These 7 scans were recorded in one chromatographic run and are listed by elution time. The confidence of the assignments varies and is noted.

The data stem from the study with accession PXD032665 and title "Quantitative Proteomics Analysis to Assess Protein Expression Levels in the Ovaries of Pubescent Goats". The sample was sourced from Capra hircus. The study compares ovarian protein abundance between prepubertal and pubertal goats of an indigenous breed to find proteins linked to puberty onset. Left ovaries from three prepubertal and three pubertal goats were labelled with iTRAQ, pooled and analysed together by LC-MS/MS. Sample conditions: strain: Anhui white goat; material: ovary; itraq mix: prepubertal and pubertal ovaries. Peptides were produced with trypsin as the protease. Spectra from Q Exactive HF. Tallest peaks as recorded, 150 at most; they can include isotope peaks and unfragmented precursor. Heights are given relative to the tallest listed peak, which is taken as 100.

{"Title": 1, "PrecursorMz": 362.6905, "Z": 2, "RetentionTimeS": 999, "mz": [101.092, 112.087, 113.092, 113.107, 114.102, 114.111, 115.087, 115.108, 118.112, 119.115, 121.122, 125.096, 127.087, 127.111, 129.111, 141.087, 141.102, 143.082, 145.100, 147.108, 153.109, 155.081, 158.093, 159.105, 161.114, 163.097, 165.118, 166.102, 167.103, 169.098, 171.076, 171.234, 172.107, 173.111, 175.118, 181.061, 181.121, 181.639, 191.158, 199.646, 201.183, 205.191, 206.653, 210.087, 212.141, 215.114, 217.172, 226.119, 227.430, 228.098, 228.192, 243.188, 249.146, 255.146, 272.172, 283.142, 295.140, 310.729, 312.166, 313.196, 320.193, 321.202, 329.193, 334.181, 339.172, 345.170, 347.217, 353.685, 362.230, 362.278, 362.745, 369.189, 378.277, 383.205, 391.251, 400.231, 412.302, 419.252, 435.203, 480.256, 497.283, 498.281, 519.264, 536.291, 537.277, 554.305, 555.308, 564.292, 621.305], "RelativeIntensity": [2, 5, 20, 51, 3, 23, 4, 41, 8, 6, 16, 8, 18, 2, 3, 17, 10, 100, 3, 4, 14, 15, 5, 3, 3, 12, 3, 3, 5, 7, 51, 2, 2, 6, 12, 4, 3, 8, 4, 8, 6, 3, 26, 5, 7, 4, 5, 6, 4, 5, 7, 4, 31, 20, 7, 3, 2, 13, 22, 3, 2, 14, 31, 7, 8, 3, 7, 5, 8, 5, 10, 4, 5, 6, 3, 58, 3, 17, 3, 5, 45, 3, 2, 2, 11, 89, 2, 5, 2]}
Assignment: unknown
Measured neutral mass: 723.366 Da

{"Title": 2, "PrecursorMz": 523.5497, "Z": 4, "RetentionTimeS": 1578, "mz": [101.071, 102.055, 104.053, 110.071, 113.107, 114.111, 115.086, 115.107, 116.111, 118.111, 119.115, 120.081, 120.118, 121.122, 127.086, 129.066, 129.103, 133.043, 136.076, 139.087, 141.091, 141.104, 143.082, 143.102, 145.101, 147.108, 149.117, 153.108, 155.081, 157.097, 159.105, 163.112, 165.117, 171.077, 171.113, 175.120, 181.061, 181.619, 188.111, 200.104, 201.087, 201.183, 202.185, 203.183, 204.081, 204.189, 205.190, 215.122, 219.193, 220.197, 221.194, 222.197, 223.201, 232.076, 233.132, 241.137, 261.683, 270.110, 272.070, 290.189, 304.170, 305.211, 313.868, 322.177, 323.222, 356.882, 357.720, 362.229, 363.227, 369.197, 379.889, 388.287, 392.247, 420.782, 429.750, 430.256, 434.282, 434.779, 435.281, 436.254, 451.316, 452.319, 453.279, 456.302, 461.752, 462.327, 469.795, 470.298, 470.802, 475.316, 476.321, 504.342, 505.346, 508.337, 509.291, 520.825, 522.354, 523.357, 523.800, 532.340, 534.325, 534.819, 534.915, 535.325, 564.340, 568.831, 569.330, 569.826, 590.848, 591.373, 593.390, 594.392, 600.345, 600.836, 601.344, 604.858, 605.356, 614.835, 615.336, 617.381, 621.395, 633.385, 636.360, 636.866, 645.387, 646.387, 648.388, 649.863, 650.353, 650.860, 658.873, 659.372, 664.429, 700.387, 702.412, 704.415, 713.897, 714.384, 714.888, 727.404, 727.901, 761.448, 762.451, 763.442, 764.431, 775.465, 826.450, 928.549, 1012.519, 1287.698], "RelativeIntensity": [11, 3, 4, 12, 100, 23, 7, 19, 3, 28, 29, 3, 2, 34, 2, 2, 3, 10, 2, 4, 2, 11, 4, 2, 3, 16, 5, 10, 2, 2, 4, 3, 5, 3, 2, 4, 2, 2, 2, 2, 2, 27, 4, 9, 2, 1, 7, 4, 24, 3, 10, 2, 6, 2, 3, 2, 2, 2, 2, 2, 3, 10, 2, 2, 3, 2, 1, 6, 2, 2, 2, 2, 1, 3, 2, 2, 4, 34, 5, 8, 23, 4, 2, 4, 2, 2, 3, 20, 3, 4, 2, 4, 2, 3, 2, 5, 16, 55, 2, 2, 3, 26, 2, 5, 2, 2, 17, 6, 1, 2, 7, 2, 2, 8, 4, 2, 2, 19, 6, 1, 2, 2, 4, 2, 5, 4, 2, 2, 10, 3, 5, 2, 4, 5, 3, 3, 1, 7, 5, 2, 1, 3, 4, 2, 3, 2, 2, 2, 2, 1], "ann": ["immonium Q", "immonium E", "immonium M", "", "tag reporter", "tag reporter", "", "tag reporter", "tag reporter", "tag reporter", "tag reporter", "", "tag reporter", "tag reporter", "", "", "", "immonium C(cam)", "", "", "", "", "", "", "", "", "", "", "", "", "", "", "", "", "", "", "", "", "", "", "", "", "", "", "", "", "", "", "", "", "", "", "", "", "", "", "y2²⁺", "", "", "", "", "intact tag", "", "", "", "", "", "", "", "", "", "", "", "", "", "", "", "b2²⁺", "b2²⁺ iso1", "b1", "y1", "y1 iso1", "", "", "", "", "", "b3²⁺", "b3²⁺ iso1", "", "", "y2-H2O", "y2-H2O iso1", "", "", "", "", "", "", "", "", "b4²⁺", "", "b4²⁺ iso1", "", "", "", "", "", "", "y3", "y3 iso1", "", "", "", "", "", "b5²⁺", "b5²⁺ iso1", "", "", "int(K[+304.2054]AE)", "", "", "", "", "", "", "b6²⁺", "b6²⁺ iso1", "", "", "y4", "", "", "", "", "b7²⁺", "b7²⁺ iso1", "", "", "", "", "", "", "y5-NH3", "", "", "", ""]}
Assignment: [+304.2054]-MK[+304.2054]AEC[+57.0215]AQAAAK[+304.2054]
Confidence: almost certain
Chemical formula: C68[13C]21H155N24[15N]3O25S2; Matched intensity: 49%; Bonds covered: 10 of 10; Measured neutral mass: 2090.170 Da

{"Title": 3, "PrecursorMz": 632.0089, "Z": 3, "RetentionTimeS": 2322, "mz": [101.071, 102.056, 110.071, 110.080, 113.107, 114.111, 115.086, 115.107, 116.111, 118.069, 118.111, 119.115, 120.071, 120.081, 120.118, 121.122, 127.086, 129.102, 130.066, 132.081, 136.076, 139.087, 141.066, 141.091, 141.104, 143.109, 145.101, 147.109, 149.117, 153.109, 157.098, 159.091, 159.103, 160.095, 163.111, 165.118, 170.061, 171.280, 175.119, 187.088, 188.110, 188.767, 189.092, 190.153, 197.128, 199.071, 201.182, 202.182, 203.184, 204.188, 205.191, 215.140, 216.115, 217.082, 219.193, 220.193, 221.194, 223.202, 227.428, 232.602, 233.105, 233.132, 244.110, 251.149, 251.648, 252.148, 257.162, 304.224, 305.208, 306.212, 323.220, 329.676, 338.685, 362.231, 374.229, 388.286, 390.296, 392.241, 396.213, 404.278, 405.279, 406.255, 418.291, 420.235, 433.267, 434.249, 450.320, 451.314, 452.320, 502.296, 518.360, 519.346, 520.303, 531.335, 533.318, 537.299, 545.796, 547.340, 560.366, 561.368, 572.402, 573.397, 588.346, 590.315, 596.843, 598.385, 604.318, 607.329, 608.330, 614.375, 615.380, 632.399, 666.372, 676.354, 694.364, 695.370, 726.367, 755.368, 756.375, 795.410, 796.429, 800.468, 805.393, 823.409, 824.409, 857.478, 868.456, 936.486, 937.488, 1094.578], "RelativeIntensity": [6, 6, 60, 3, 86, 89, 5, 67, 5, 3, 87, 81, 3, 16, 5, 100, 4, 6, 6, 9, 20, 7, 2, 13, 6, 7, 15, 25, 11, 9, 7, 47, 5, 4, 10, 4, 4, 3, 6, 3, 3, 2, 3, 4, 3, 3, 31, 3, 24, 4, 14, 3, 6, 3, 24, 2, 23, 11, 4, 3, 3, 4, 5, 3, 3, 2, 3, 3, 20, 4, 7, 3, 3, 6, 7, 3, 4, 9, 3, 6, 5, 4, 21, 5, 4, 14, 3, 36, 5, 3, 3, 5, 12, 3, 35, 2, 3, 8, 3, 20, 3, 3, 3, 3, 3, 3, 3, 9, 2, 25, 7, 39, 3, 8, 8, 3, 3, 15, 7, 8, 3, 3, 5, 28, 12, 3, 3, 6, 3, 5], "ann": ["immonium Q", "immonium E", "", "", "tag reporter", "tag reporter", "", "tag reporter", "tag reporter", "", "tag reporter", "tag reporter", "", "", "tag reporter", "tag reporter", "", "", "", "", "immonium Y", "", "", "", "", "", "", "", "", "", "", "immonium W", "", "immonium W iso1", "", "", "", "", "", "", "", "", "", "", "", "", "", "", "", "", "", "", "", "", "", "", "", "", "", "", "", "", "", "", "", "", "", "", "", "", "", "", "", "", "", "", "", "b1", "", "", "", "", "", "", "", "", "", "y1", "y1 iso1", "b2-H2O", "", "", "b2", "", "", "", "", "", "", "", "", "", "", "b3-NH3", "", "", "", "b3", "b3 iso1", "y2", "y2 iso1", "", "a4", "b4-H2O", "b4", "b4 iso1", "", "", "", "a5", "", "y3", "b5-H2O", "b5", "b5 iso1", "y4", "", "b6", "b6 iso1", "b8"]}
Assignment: [+304.2054]-SQSSELTGWYK[+304.2054]
Confidence: almost certain
Chemical formula: C71[13C]14H132N20[15N]2O26; Matched intensity: 52%; Bonds covered: 10 of 10; Measured neutral mass: 1893.005 Da

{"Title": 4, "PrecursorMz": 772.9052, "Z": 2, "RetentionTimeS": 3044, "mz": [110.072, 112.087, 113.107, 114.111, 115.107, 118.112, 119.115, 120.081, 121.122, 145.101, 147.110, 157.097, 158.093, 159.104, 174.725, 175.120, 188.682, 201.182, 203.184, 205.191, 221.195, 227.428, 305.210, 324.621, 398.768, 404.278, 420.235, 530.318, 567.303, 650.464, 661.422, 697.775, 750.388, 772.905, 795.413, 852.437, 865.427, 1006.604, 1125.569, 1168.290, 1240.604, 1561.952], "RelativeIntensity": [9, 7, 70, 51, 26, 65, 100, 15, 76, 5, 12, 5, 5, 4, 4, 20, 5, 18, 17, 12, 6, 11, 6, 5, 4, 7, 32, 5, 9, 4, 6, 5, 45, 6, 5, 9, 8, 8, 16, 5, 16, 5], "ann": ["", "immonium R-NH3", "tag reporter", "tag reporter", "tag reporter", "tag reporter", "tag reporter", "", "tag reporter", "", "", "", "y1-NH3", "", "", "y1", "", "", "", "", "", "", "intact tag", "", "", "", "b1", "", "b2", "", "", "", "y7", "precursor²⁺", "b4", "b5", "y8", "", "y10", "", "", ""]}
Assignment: [+304.2054]-DFLDGLGFSNR
Confidence: highly likely
Chemical formula: C62[13C]7H105N18[15N]O21; Matched intensity: 74%; Bonds covered: 6 of 10; Measured neutral mass: 1543.796 Da

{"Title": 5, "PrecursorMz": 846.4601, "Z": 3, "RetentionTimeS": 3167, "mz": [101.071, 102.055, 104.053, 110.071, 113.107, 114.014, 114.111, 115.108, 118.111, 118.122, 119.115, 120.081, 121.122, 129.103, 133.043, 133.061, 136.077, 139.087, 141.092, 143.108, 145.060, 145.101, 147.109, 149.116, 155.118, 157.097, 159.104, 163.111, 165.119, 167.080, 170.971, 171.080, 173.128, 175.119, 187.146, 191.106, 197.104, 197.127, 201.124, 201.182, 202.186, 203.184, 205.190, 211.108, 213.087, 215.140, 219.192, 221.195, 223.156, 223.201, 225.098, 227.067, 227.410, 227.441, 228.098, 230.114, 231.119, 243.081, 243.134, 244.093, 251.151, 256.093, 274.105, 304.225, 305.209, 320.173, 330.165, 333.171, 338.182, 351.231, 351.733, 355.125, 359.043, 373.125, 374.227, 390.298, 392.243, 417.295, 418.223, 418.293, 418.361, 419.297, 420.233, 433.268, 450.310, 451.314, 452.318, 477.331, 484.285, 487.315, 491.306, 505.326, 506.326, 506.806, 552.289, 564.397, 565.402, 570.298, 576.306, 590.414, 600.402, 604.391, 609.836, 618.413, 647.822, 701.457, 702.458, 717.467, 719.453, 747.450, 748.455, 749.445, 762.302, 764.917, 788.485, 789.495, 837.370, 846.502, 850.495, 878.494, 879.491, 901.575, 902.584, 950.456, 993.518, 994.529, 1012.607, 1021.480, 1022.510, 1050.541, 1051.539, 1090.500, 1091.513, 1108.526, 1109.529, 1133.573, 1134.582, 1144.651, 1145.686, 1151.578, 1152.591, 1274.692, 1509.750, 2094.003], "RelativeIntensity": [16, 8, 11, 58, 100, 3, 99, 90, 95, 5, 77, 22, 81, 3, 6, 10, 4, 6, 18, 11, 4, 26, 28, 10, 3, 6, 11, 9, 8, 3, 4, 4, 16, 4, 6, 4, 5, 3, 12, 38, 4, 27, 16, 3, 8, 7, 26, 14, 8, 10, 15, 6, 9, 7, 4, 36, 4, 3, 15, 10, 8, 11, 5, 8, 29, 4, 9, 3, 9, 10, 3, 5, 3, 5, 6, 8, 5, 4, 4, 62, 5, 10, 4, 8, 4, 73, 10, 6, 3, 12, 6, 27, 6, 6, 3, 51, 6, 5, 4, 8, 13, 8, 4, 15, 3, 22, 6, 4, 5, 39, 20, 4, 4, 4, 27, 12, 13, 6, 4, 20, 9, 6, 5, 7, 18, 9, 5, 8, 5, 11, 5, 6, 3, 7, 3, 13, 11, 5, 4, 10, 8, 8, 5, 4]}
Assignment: unidentified
Measured neutral mass: 2536.358 Da

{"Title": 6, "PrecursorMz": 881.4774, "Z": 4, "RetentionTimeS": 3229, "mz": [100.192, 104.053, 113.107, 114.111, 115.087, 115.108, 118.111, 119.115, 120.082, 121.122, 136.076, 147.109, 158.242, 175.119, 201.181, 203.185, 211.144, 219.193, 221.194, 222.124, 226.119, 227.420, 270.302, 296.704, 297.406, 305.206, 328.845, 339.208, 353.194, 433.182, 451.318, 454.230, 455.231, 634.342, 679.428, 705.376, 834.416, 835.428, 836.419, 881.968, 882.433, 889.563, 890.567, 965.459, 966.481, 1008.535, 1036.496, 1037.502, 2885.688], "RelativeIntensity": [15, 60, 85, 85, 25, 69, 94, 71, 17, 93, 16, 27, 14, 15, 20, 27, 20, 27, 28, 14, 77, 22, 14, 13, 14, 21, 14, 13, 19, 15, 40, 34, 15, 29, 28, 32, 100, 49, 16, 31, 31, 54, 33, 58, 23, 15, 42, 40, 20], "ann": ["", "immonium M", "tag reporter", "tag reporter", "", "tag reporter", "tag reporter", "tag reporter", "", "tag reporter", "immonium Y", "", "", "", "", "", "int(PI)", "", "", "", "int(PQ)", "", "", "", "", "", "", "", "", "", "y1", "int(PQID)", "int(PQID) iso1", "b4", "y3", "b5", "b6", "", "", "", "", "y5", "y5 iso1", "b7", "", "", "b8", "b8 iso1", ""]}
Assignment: [+304.2054]-GGTNAEMAPQIDYTAMVFK[+304.2054]PIVEK[+304.2054]
Confidence: highly likely
Chemical formula: C137[13C]21H256N37[15N]3O45S2; Matched intensity: 68%; Bonds covered: 8 of 23; Measured neutral mass: 3521.880 Da

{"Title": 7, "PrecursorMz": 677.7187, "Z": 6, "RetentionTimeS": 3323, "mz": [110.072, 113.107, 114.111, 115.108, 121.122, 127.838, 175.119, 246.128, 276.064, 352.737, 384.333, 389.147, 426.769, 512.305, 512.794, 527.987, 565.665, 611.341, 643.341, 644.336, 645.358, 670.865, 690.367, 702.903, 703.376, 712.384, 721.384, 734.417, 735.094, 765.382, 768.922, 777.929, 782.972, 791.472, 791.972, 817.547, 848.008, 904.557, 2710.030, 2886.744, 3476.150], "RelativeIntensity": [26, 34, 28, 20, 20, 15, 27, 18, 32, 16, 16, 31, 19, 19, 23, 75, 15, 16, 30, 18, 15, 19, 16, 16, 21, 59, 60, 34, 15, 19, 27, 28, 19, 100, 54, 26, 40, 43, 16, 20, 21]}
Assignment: not identified
Measured neutral mass: 4060.269 Da